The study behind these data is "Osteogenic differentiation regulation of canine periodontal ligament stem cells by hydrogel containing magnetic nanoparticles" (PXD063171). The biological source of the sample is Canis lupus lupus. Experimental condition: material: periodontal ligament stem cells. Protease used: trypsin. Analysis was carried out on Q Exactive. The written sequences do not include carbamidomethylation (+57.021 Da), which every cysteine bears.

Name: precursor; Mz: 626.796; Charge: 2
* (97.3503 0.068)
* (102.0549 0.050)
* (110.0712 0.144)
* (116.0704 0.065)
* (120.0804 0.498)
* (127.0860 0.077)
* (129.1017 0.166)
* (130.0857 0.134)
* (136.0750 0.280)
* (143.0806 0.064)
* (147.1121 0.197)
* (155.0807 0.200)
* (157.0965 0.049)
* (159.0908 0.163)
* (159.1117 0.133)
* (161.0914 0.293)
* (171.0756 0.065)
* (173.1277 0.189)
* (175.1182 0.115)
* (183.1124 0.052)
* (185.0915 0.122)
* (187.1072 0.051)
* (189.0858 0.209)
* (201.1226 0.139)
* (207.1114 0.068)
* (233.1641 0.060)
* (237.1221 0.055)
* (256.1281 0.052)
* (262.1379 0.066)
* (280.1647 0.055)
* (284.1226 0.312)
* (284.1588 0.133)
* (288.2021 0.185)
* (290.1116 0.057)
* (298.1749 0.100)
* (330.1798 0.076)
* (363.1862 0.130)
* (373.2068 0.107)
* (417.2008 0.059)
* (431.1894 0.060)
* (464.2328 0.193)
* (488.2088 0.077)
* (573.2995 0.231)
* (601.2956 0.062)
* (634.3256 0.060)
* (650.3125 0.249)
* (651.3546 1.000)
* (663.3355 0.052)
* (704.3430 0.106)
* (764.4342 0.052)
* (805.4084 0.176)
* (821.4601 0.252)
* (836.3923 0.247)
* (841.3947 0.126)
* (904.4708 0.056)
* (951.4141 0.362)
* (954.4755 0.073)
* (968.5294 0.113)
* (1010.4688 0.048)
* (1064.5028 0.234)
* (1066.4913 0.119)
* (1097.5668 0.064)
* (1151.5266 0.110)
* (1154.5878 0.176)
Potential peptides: {"TSLDWWTTDK": "almost certain, 99%"}
Chemical formula: C57H81N13O19; Calculated mass: 1251.5772 Da; Bond coverage: 9 of 9; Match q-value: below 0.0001; Source protein: Scavenger receptor class B member 2 (SCARB2, A0A8C0TQJ6); Location: 235-244; Residues the ladder does not order: none
Fragment ions:
* (97.3503 0.068) unassigned
* (102.0549 0.050) unassigned
* (110.0712 0.144) unassigned
* (116.0704 0.065) unassigned
* (120.0804 0.498) unassigned
* (127.0860 0.077) unassigned
* (129.1017 0.166) y1-H2O
* (130.0857 0.134) y1-NH3
* (136.0750 0.280) unassigned
* (143.0806 0.064) unassigned
* (147.1121 0.197) y1
* (155.0807 0.200) unassigned
* (157.0965 0.049) unassigned
* (159.0908 0.163) imm(W)
* (159.1117 0.133) unassigned
* (161.0914 0.293) a2
* (171.0756 0.065) b2-H2O
* (173.1277 0.189) unassigned
* (175.1182 0.115) unassigned
* (183.1124 0.052) unassigned
* (185.0915 0.122) unassigned
* (187.1072 0.051) unassigned
* (189.0858 0.209) b2
* (201.1226 0.139) unassigned
* (207.1114 0.068) unassigned
* (233.1641 0.060) unassigned
* (237.1221 0.055) unassigned
* (256.1281 0.052) unassigned
* (262.1379 0.066) y2
* (280.1647 0.055) unassigned
* (284.1226 0.312) unassigned
* (284.1588 0.133) b3-H2O
* (288.2021 0.185) unassigned
* (290.1116 0.057) unassigned
* (298.1749 0.100) unassigned
* (330.1798 0.076) unassigned
* (363.1862 0.130) y3
* (373.2068 0.107) unassigned
* (417.2008 0.059) b4
* (431.1894 0.060) unassigned
* (464.2328 0.193) y4
* (488.2088 0.077) unassigned
* (573.2995 0.231) unassigned
* (601.2956 0.062) unassigned
* (634.3256 0.060) unassigned
* (650.3125 0.249) y5
* (651.3546 1.000) unassigned
* (663.3355 0.052) unassigned
* (704.3430 0.106) unassigned
* (764.4342 0.052) unassigned
* (805.4084 0.176) unassigned
* (821.4601 0.252) unassigned
* (836.3923 0.247) y6
* (841.3947 0.126) unassigned
* (904.4708 0.056) unassigned
* (951.4141 0.362) y7
* (954.4755 0.073) unassigned
* (968.5294 0.113) unassigned
* (1010.4688 0.048) unassigned
* (1064.5028 0.234) y8
* (1066.4913 0.119) unassigned
* (1097.5668 0.064) unassigned
* (1151.5266 0.110) y9
* (1154.5878 0.176) unassigned